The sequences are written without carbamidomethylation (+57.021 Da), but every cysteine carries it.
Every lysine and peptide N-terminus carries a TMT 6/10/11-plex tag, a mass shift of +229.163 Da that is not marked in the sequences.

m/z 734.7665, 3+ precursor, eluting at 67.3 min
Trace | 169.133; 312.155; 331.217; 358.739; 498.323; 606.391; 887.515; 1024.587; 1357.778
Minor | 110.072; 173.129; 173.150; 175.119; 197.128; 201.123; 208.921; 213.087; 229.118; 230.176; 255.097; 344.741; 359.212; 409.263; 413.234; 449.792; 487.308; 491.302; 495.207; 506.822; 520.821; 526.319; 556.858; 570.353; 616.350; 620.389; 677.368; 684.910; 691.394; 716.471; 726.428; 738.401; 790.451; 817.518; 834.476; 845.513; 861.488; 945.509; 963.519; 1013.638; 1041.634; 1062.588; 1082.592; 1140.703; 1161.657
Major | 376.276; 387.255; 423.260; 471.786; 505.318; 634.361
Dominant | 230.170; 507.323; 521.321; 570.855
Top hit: EKEPVVVETVEEK
Assignment confidence: secure, 99%
Precursor error: +0.6 ppm | Matched intensity: 65% | Organism: Homo sapiens | Neutral mass: 2201.278 Da
Assignments:
376.276 y1 +K
505.318 y2 +E
634.361 y3 +E
834.476 y5 +TV
963.519 y6 +E
1062.588 y7 +V
1161.657 y8 +V
1357.778 y10 +PV
359.212 b1 +E
716.471 b2 +K
358.739 b2++
845.513 b3 +E
423.260 b3++
471.786 b4++ +P
1041.634 b5 +V
521.321 b5++
1140.703 b6 +V
570.855 b6++
620.389 b7++ +V
684.910 b8++ +E
487.308 y2-H2O
616.350 y3-H2O
945.509 y6-H2O
726.428 b9-H2O++
331.217 a1
817.518 a3
1013.638 a5
169.133 internal-PV-CO
173.129 internal-TV-CO
197.128 internal-PV
201.123 internal-TV
229.118 internal-VE
230.170 cleaved tag

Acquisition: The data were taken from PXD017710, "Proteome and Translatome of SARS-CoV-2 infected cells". Sample species: Homo sapiens. Sample details: run type: fraction series; material: cells; fraction: 2. Protein digestion was performed with trypsin. The mass spectrometer used was Q Exactive HF, with HCD as the fragmentation method.